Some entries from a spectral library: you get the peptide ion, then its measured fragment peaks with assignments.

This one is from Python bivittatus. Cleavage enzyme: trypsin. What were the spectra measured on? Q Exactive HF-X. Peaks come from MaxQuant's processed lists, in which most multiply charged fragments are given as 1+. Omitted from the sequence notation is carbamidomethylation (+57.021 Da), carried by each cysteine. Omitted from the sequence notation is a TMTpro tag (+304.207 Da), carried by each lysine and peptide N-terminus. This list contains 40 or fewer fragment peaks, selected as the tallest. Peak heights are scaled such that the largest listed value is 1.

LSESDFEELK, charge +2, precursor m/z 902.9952
1. Masse 1804.982 Int. 1.00 precursor
2. Masse 1648.860 Int. 0.64
3. Masse 451.320 Int. 0.36 y1
4. Masse 1643.843 Int. 0.27
5. Masse 418.299 Int. 0.24 b1
6. Masse 836.432 Int. 0.21 b5
7. Masse 230.170 Int. 0.19
8. Masse 305.214 Int. 0.18 intact tag
9. Masse 1241.586 Int. 0.18 b8
10. Masse 564.404 Int. 0.14 y2
11. Masse 969.558 Int. 0.14 y5
12. Masse 1112.543 Int. 0.12 b7
13. Masse 1354.668 Int. 0.11 b9
14. Masse 404.283 Int. 0.11
15. Masse 693.447 Int. 0.11 y3
16. Masse 1387.693 Int. 0.10 y9
17. Masse 390.304 Int. 0.10 a1
18. Masse 634.373 Int. 0.10 b3
19. Masse 930.558 Int. 0.10
20. Masse 1630.845 Int. 0.10
21. Masse 233.180 Int. 0.08
22. Masse 1786.972 Int. 0.07
23. Masse 983.500 Int. 0.07 b6
24. Masse 822.489 Int. 0.06 y4
25. Masse 875.552 Int. 0.06
26. Masse 505.331 Int. 0.06 b2
27. Masse 1171.618 Int. 0.06 y7
28. Masse 1500.775 Int. 0.06
29. Masse 376.288 Int. 0.05
30. Masse 1400.756 Int. 0.05
31. Masse 804.518 Int. 0.05
32. Masse 388.288 Int. 0.05
33. Masse 1575.820 Int. 0.05
34. Masse 323.225 Int. 0.04
35. Masse 703.406 Int. 0.04
36. Masse 691.431 Int. 0.04
37. Masse 721.406 Int. 0.04 b4
38. Masse 832.448 Int. 0.04
39. Masse 704.462 Int. 0.03
40. Masse 1084.577 Int. 0.03 y6
Assignment confidence: 99%

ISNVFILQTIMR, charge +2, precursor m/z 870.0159
1. Masse 1583.902 Int. 1.00
2. Masse 1740.023 Int. 0.68
3. Masse 1322.732 Int. 0.16
4. Masse 1578.888 Int. 0.14
5. Masse 418.299 Int. 0.11 b1
6. Masse 865.511 Int. 0.08 b5
7. Masse 1566.880 Int. 0.08
8. Masse 305.215 Int. 0.06 intact tag
9. Masse 1510.859 Int. 0.06
10. Masse 718.443 Int. 0.06 b4
11. Masse 1611.900 Int. 0.06
12. Masse 390.304 Int. 0.05 a1
13. Masse 175.119 Int. 0.05 y1
14. Masse 1021.587 Int. 0.05 y8
15. Masse 230.170 Int. 0.04
16. Masse 862.003 Int. 0.04
17. Masse 1092.682 Int. 0.03
18. Masse 619.374 Int. 0.03 b3
19. Masse 1235.700 Int. 0.03
20. Masse 979.598 Int. 0.03
21. Masse 120.081 Int. 0.03 imm(F)
22. Masse 978.595 Int. 0.03 b6
23. Masse 110.072 Int. 0.02
24. Masse 1561.860 Int. 0.02
25. Masse 1435.819 Int. 0.02
26. Masse 451.320 Int. 0.02
27. Masse 1120.653 Int. 0.02 y9
28. Masse 761.432 Int. 0.02 y6
29. Masse 323.225 Int. 0.02
30. Masse 648.348 Int. 0.02 y5
31. Masse 1565.892 Int. 0.02
32. Masse 289.133 Int. 0.02 y2-NH3
33. Masse 875.521 Int. 0.01
34. Masse 1639.901 Int. 0.01
35. Masse 1563.871 Int. 0.01
36. Masse 505.331 Int. 0.01 b2
37. Masse 490.303 Int. 0.01
38. Masse 520.291 Int. 0.01 y4
39. Masse 1539.884 Int. 0.01
40. Masse 233.180 Int. 0.01
Assignment confidence: 99%

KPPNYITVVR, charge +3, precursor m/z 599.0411
1. Masse 1058.599 Int. 1.00 y9
2. Masse 1638.987 Int. 0.67
3. Masse 1197.768 Int. 0.39
4. Masse 1633.970 Int. 0.31
5. Masse 737.516 Int. 0.30 b1
6. Masse 1474.835 Int. 0.30
7. Masse 175.119 Int. 0.21 y1
8. Masse 1484.873 Int. 0.20
9. Masse 1040.648 Int. 0.15
10. Masse 961.547 Int. 0.15 y8
11. Masse 709.521 Int. 0.15 a1
12. Masse 582.397 Int. 0.13
13. Masse 1036.632 Int. 0.12
14. Masse 1480.859 Int. 0.12
15. Masse 230.170 Int. 0.12
16. Masse 305.214 Int. 0.12 intact tag
17. Masse 1486.873 Int. 0.11
18. Masse 1042.651 Int. 0.11
19. Masse 1041.572 Int. 0.10 y9-NH3
20. Masse 577.380 Int. 0.10
21. Masse 1045.665 Int. 0.08 b4
22. Masse 1207.726 Int. 0.08
23. Masse 1422.859 Int. 0.08 b7
24. Masse 1482.864 Int. 0.08
25. Masse 1404.848 Int. 0.07 b7-H2O
26. Masse 388.288 Int. 0.07
27. Masse 418.299 Int. 0.07
28. Masse 581.395 Int. 0.06
29. Masse 1409.824 Int. 0.06
30. Masse 605.372 Int. 0.06
31. Masse 1667.984 Int. 0.06
32. Masse 750.452 Int. 0.05 y6
33. Masse 1502.833 Int. 0.05
34. Masse 1321.812 Int. 0.05 b6
35. Masse 474.303 Int. 0.05 y4
36. Masse 576.381 Int. 0.05
37. Masse 585.303 Int. 0.04 PPNYI internal
38. Masse 1512.870 Int. 0.04
39. Masse 580.392 Int. 0.04
40. Masse 667.395 Int. 0.04
Assignment confidence: 99%

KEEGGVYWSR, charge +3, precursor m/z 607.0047
1. Masse 1662.876 Int. 1.00
2. Masse 1818.998 Int. 0.51 precursor
3. Masse 1508.762 Int. 0.43
4. Masse 1658.863 Int. 0.42
5. Masse 1498.724 Int. 0.38
6. Masse 1504.748 Int. 0.24
7. Masse 824.402 Int. 0.13 y7
8. Masse 1208.712 Int. 0.11 b6
9. Masse 1535.755 Int. 0.11
10. Masse 175.119 Int. 0.11 y1
11. Masse 1644.853 Int. 0.10
12. Masse 1506.755 Int. 0.10
13. Masse 1480.703 Int. 0.09
14. Masse 1486.723 Int. 0.09
15. Masse 159.092 Int. 0.09 imm(W)
16. Masse 1371.776 Int. 0.08 b7
17. Masse 1082.490 Int. 0.08 y9
18. Masse 1491.739 Int. 0.08
19. Masse 953.448 Int. 0.08 y8
20. Masse 230.170 Int. 0.07
21. Masse 1109.645 Int. 0.07 b5
22. Masse 1433.717 Int. 0.07
23. Masse 1526.723 Int. 0.06
24. Masse 1180.717 Int. 0.06 a6
25. Masse 1690.870 Int. 0.06
26. Masse 1589.835 Int. 0.05
27. Masse 1640.841 Int. 0.05
28. Masse 136.076 Int. 0.05 imm(Y)
29. Masse 1426.691 Int. 0.04
30. Masse 1415.691 Int. 0.03
31. Masse 1343.782 Int. 0.03 a7
32. Masse 158.092 Int. 0.03 y1-NH3
33. Masse 209.361 Int. 0.03
34. Masse 245.124 Int. 0.03 y2-NH3
35. Masse 233.180 Int. 0.03
36. Masse 611.292 Int. 0.03 y4
37. Masse 1514.795 Int. 0.02
38. Masse 995.601 Int. 0.02 b3
39. Masse 737.515 Int. 0.02 b1
40. Masse 1539.761 Int. 0.02
Assignment confidence: 99%